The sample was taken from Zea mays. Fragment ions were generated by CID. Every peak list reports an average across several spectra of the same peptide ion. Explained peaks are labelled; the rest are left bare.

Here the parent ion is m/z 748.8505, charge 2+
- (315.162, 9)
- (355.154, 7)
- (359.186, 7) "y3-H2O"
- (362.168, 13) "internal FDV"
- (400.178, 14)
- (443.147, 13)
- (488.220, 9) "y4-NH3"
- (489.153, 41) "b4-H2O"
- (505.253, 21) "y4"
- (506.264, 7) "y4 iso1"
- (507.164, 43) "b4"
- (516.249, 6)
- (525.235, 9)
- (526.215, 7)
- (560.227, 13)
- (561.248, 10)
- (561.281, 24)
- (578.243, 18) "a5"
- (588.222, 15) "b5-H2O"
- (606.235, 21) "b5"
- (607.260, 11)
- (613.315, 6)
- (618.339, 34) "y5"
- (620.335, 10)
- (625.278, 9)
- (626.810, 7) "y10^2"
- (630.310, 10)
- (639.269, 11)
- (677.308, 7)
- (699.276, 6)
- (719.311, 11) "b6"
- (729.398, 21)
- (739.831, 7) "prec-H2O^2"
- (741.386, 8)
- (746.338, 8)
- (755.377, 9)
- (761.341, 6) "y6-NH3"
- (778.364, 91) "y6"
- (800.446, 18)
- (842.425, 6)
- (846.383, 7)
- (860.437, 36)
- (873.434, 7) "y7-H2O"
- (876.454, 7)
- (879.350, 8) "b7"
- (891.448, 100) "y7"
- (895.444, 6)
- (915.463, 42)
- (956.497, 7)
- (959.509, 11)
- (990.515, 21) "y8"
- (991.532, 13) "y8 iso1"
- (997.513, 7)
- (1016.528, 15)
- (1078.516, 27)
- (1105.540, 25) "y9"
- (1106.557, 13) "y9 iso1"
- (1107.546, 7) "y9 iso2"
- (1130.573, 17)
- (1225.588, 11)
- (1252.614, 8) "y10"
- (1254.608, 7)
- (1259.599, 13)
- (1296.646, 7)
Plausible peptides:
1) EDFDVLC(cam)LQETK	0.99
Modifications: carbamidomethylation on C7; Elemental formula: C64H101N15O24S; Matched intensity: 54%; Cleavages seen: 7 of 11; Residues whose order the peaks leave open: E1-D2, Q9-K12